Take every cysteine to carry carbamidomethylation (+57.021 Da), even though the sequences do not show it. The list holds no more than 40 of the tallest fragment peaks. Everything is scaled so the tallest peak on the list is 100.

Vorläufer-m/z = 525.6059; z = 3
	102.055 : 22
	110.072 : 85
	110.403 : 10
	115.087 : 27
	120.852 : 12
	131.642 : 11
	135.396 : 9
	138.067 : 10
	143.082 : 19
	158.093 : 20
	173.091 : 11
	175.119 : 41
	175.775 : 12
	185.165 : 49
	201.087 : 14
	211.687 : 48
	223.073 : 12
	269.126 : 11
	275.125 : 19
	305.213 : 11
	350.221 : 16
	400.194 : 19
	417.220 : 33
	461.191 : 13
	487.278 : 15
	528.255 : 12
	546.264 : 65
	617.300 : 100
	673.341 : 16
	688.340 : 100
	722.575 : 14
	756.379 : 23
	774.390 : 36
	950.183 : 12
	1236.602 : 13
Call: VLHHADTLAAENQR (high)
PTMs: none; Elemental formula: C66H107N23O22; Monoisotopic mass: 1573.7961 Da; Mass error: -0.1 ppm; Species: Cupriavidus necator; Neutral mass: 1573.796 Da; Order taken from the database: V1-H3, A5-D6, N12-Q13
Ion assignments:
	102.055 : 22 (imm E)
	110.072 : 85 (imm H)
	110.403 : 10 (?)
	115.087 : 27 (int. AA-CO)
	120.852 : 12 (?)
	131.642 : 11 (?)
	135.396 : 9 (?)
	138.067 : 10 (?)
	143.082 : 19 (int. AA)
	158.093 : 20 (y_1-NH3)
	173.091 : 11 (int. AE-CO)
	175.119 : 41 (y_1)
	175.775 : 12 (?)
	185.165 : 49 (a_2)
	201.087 : 14 (int. AE)
	211.687 : 48 (?)
	223.073 : 12 (?)
	269.126 : 11 (?)
	275.125 : 19 (int. HH)
	305.213 : 11 (?)
	350.221 : 16 (b_3)
	400.194 : 19 (y_3-NH3)
	417.220 : 33 (y_3)
	461.191 : 13 (int. HHAD)
	487.278 : 15 (b_4)
	528.255 : 12 (y_4-H2O)
	546.264 : 65 (y_4)
	617.300 : 100 (y_5)
	673.341 : 16 (b_6)
	688.340 : 100 (y_6)
	722.575 : 14 (?)
	756.379 : 23 (b_7-H2O)
	774.390 : 36 (b_7)
	950.183 : 12 (?)
	1236.602 : 13 (?)

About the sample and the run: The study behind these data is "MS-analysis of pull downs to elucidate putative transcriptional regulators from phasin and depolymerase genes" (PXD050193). Sampled organism(s): Cupriavidus necator H16. Recorded for this sample: strain: Re2058/pCB113 (derived from H16); material: promoter pull-down eluate from crude protein extract; medium: mineral salts medium with canola oil and urea; treatment: promoter DNA pull-down. The digest was prepared with trypsin. The instrument in this experiment was Q Exactive HF. These are deconvoluted peaks, so an ion of higher charge, the precursor included, can appear at its 1+ m/z.